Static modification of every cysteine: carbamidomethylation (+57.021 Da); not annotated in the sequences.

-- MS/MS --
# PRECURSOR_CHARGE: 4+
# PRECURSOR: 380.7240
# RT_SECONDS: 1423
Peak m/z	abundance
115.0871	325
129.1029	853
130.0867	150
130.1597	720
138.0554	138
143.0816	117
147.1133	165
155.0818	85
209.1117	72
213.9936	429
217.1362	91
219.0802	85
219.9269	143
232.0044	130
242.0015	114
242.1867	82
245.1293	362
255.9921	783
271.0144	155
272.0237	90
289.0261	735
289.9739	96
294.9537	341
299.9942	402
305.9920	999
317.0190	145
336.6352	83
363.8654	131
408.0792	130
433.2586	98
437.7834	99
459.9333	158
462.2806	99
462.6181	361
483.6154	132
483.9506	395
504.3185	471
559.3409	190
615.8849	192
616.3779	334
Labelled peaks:
mz,ion
147.1133,y1
504.3185,y4
437.7834,y7 2+
559.3409,y9 2+
615.8849,y10 2+
459.9333,y11 3+
483.6154,y12 3+
143.0816,b2
129.1029,y1-H2O
130.0867,y1-NH3
242.1867,y2-H2O
115.0871,a2
Matches:
  AAM(+15.99)LKDNKKPFIK 99%
PTMs: oxidation on M3
Formula: C69H118N18O18S
Calculated mass: 1518.8592 Da
Bonds covered: 7 of 12
Protein match: Short-chain specific acyl-CoA dehydrogenase, mitochondrial (ACADS, P16219)
Taxon: Homo sapiens
Residues the ladder does not order: K5-D6, N7-K9, P10-I12

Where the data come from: Biological source: Homo sapiens. Protease for the digest: trypsin. For these spectra the fragmentation method was HCD.